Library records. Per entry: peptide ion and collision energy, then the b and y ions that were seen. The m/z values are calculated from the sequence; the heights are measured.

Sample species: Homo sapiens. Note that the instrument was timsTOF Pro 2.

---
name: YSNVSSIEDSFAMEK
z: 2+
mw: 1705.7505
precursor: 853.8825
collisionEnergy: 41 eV
mz: [365.146, 407.196, 464.214, 478.233, 551.246, 625.301, 638.278, 712.333, 751.362, 827.360, 956.403, 1069.487, 1156.519, 1229.532, 1243.551, 1300.569, 1342.620, 1456.662]
relInt: [100, 25, 32, 29, 25, 21, 19, 34, 31, 18, 34, 94, 7, 21, 28, 17, 43, 34]
ion: ["b3", "y3", "b4", "y4", "b5", "y5", "b6", "y6", "b7", "y7", "y8", "y9", "y10", "b11", "y11", "b12", "y12", "y13"]

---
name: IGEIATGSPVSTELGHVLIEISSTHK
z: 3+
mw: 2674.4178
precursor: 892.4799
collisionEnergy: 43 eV
mz: [300.155, 413.239, 472.251, 484.277, 585.324, 642.346, 672.367, 729.378, 826.430, 875.970, 914.494, 974.031, 1012.531, 1017.547, 1027.578, 1046.058, 1096.582, 1113.579, 1132.100, 1188.642]
relInt: [40, 41, 45, 46, 38, 27, 33, 45, 53, 40, 34, 44, 48, 18, 27, 100, 55, 4, 64, 33]
ion: ["b3", "b4", "y4", "b5", "b6", "b7", "y6", "b8", "b9", "y16++", "y8", "y18++", "b11", "y19++", "y9", "y20++", "y21++", "b12", "y22++", "y23++"]

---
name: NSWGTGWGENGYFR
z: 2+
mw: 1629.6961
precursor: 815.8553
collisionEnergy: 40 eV
mz: [322.187, 388.162, 445.183, 542.272, 546.231, 603.252, 656.315, 785.358, 789.331, 842.379, 846.353, 975.396, 1028.458, 1085.480, 1089.438, 1186.528, 1243.549, 1429.628]
relInt: [31, 41, 64, 50, 40, 21, 64, 36, 55, 100, 27, 57, 32, 71, 39, 42, 85, 69]
ion: ["y2", "b3", "b4", "y4", "b5", "b6", "y5", "y6", "b7", "y7", "b8", "b9", "y8", "y9", "b10", "y10", "y11", "y12"]

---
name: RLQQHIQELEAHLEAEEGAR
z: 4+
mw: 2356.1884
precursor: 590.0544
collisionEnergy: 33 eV
mz: [303.178, 332.188, 452.759, 506.246, 517.281, 526.310, 561.263, 573.823, 606.286, 632.300, 638.344, 662.828, 663.369, 673.862, 727.350, 761.342, 776.453, 791.379, 874.427, 898.974, 1011.485, 1082.522, 1146.638, 1346.718, 1453.692]
relInt: [27, 93, 63, 60, 52, 35, 48, 64, 47, 100, 42, 95, 24, 68, 73, 86, 17, 61, 57, 29, 38, 26, 50, 20, 61]
ion: ["y3", "b5++", "b7++", "y9++", "b8++", "b4", "y5", "b9++", "y11++", "y6", "b10++", "y12++", "b5", "b11++", "y13++", "y7", "b6", "y14++", "y8", "b15++", "y9", "y10", "b9", "b11", "y13"]

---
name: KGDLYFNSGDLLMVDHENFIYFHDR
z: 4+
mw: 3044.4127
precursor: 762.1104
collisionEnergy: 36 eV
mz: [574.273, 577.298, 689.320, 724.366, 737.337, 746.834, 796.368, 861.888, 918.430, 1097.490, 1098.507, 1210.574, 1378.644]
relInt: [100, 65, 53, 61, 51, 62, 52, 76, 58, 32, 22, 26, 16]
ion: ["y4", "b5", "y10++", "b6", "y5", "y11++", "y12++", "y13++", "y14++", "b10", "b19++", "b11", "b23++"]

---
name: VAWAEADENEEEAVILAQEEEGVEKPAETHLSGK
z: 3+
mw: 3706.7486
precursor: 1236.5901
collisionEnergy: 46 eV
mz: [428.229, 557.272, 628.309, 771.400, 969.974, 1083.058, 1418.696, 1540.731, 1676.289]
relInt: [50, 75, 8, 72, 73, 83, 15, 83, 100]
ion: ["b4", "b5", "b6", "y7", "y18++", "y20++", "y26++", "y28++", "y31++"]

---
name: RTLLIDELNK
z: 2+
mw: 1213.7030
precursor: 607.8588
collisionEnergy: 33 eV
mz: [261.156, 374.240, 484.324, 503.282, 597.408, 712.435, 731.393, 841.478, 844.477, 954.562, 957.562, 1068.605]
relInt: [74, 99, 80, 80, 90, 87, 62, 73, 90, 66, 8, 100]
ion: ["y2", "y3", "b4", "y4", "b5", "b6", "y6", "b7", "y7", "b8", "y8", "b9"]

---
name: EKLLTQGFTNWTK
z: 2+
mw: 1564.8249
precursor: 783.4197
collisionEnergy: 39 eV
mz: [371.229, 484.313, 585.361, 981.479, 1082.526, 1195.611, 1419.727]
relInt: [7, 84, 72, 38, 16, 35, 100]
ion: ["b3", "b4", "b5", "y8", "y9", "y10", "b12"]

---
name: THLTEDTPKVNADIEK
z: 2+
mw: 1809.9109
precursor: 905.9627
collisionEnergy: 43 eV
mz: [239.114, 352.198, 453.246, 689.346, 1013.563, 1358.680, 1459.728]
relInt: [74, 100, 88, 55, 55, 28, 41]
ion: ["b2", "b3", "b4", "y6", "y9", "y12", "y13"]

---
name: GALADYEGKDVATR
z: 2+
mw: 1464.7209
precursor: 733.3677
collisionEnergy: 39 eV
mz: [313.187, 347.204, 446.272, 561.299, 591.277, 689.394, 720.320, 746.416, 875.458, 1020.463, 1038.521, 1153.548, 1190.569, 1224.585, 1337.670]
relInt: [57, 36, 59, 46, 100, 45, 35, 14, 35, 63, 26, 56, 23, 44, 39]
ion: ["b4", "y3", "y4", "y5", "b6", "y6", "b7", "y7", "y8", "b10", "y9", "y10", "b12", "y11", "y12"]

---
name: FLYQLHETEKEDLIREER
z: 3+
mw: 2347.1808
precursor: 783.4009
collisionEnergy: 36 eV
mz: [261.160, 304.162, 408.240, 552.282, 665.366, 709.368, 773.889, 815.473, 842.418, 898.961, 931.467, 962.990, 1023.021, 1044.521, 1101.063]
relInt: [58, 41, 72, 41, 50, 63, 40, 41, 72, 100, 41, 46, 33, 54, 36]
ion: ["b2", "y2", "y6++", "b4", "b5", "y11++", "y12++", "y6", "y13++", "y14++", "b7", "y15++", "b16++", "y16++", "y17++"]

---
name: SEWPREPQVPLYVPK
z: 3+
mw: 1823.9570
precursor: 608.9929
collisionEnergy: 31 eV
mz: [244.166, 343.234, 403.161, 505.738, 520.811, 619.381, 711.909, 716.434, 804.948, 815.503, 1010.469, 1040.614, 1109.537]
relInt: [50, 28, 100, 48, 54, 42, 61, 30, 47, 27, 41, 45, 38]
ion: ["y2", "y3", "b3", "b8++", "y9++", "y5", "y12++", "y6", "y13++", "y7", "b8", "y9", "b9"]

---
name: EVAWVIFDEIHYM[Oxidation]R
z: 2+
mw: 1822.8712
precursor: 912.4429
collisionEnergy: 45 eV
mz: [585.303, 864.403, 1089.525, 1126.499, 1239.583, 1338.651, 1339.668]
relInt: [100, 74, 67, 62, 72, 94, 84]
ion: ["b5", "y6", "b9", "y8", "y9", "y10", "b11"]

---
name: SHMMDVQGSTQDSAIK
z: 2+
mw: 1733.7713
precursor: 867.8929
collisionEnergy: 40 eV
mz: [356.139, 418.266, 487.179, 602.206, 701.275, 762.399, 849.431, 906.453, 1034.511, 1133.580, 1202.493, 1248.607, 1379.647]
relInt: [71, 80, 47, 100, 35, 63, 48, 54, 43, 59, 30, 68, 41]
ion: ["b3", "y4", "b4", "b5", "b6", "y7", "y8", "y9", "y10", "y11", "b11", "y12", "y13"]